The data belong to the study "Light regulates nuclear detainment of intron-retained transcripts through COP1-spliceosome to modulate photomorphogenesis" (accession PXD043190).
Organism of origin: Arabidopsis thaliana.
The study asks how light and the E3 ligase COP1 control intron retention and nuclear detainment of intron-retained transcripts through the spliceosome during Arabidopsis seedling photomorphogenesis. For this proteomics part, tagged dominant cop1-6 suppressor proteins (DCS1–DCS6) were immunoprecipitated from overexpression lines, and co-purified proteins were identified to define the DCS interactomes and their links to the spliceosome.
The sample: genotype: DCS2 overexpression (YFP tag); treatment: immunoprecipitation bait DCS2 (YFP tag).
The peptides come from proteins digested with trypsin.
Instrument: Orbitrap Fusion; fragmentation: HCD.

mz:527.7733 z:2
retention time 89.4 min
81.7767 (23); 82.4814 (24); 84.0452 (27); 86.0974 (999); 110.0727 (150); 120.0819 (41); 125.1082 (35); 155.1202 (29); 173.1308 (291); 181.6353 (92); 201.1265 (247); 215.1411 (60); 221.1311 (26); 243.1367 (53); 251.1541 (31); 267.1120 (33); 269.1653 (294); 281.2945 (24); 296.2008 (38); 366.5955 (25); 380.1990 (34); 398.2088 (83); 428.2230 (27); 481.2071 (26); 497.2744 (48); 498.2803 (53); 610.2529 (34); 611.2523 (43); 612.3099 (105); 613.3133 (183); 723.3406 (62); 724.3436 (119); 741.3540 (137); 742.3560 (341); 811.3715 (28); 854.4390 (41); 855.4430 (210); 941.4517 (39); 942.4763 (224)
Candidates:
  LSIEDVEHL 99%
Modified residues: none
Chemical formula: C46H75N11O17
Calculated mass: 1053.5342 Da
Mass error: -2.1 ppm
Explained intensity: 62%
Bonds covered: 6 of 8
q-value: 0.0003
Observed mass: 1053.532 Da
Order not fixed by the main ion series: L1-S2, H8-L9
Matched peaks: 84.0452 -> imm E-H2O | 86.0974 -> imm L/I | 110.0727 -> imm H | 173.1308 -> a(2)+ | 201.1265 -> b(2)+ | 215.1411 -> internal IE-CO | 243.1367 -> internal IE | 251.1541 -> y(2)-H2O+ | 267.1120 -> internal EH | 269.1653 -> y(2)+ | 296.2008 -> b(3)-H2O+ | 380.1990 -> y(3)-H2O+ | 398.2088 -> y(3)+ | 497.2744 -> y(4)+ | 612.3099 -> y(5)+ | 723.3406 -> y(6)-H2O+ | 741.3540 -> y(6)+ | 854.4390 -> y(7)+